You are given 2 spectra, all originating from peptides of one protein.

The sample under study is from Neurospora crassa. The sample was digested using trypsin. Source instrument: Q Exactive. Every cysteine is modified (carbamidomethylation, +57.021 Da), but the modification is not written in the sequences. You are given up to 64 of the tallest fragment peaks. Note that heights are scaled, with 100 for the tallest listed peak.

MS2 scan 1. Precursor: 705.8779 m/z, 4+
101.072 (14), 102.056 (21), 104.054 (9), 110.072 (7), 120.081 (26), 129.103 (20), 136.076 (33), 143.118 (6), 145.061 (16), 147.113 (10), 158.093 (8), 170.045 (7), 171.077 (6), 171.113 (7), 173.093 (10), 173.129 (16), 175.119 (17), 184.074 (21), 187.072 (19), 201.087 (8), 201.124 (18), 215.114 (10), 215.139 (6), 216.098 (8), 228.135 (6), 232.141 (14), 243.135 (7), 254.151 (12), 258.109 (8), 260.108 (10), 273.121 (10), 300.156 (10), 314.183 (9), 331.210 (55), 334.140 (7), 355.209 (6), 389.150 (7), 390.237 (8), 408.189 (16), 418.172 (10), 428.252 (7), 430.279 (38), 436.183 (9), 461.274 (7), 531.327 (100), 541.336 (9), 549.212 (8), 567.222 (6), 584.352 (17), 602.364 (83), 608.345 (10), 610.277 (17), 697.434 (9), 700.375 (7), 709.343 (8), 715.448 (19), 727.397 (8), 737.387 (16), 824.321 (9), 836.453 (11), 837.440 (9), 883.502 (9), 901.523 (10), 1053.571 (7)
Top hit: SGAGYMQELLDTIKEIGIGELATVVGR - 99%
Fragment annotation: 101.07 = imm Q | 102.06 = imm E | 104.05 = imm M | 136.08 = imm Y | 143.12 = int. IG-CO | 145.06 = b2 | 158.09 = y1-NH3 | 171.11 = int. IG | 173.09 = int. AT | 173.13 = int. TV-CO | 175.12 = y1 | 187.07 = int. GE | 201.12 = int. TV | 215.11 = y2-NH3 | 215.14 = int. TI | 216.10 = b3 | 228.14 = int. GIG | 232.14 = y2 | 243.14 = int. EL | 258.11 = int. QE | 260.11 = int. MQ | 273.12 = b4 | 300.16 = int. EIG | 314.18 = y3-NH3 | 331.21 = y3 | 389.15 = int. MQE | 408.19 = a5 | 418.17 = b5-H2O | 428.25 = int. KEIG | 430.28 = y4 | 436.18 = b5 | 531.33 = y5 | 549.21 = b6-H2O | 567.22 = b6 | 584.35 = y6-H2O | 602.36 = y6 | 697.43 = y7-H2O | 715.45 = y7 | 824.32 = b8 | 883.50 = y9-H2O

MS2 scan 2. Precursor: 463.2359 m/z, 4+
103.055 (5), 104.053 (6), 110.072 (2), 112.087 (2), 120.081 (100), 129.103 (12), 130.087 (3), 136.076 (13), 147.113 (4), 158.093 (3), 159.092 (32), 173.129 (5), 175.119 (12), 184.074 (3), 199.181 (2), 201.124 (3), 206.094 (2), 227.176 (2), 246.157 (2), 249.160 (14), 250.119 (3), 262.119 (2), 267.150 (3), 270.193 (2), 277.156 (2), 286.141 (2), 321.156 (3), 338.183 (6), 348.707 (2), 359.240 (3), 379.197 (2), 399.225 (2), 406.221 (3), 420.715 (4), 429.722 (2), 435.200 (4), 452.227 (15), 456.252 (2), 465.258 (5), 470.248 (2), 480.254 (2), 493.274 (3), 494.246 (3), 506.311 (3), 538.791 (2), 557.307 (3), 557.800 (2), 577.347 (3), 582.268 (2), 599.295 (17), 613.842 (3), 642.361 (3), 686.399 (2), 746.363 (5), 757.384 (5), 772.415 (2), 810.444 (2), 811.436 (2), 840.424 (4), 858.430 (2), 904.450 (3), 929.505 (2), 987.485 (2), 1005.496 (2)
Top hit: RIKEDDTVFFFNYR - 99%
Fragment annotation: 112.09 = imm R-NH3 | 120.08 = imm F | 136.08 = imm Y | 158.09 = y1-NH3 | 173.13 = int. TV-CO | 175.12 = y1 | 201.12 = int. TV | 262.12 = int. FN | 270.19 = b2 | 321.16 = y2-NH3 | 338.18 = y2 | 379.20 = b6++ | 420.72 = b7-H2O++ | 429.72 = b7++ | 435.20 = y3-NH3 | 452.23 = y3 | 470.25 = b8-H2O++ | 582.27 = y4-NH3 | 599.30 = y4 | 642.36 = b5 | 746.36 = y5 | 757.38 = b6 | 840.42 = b7-H2O | 858.43 = b7

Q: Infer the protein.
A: 2,3-bisphosphoglycerate-independent phosphoglycerate mutase (emp-6, Q7S5B2).

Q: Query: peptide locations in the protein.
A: SGAGYMQELLDTIKEIGIGELATVVGR (164-190), RIKEDDTVFFFNYR (249-262).

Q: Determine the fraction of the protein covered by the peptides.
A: Of 519 residues, they cover 41 (8%).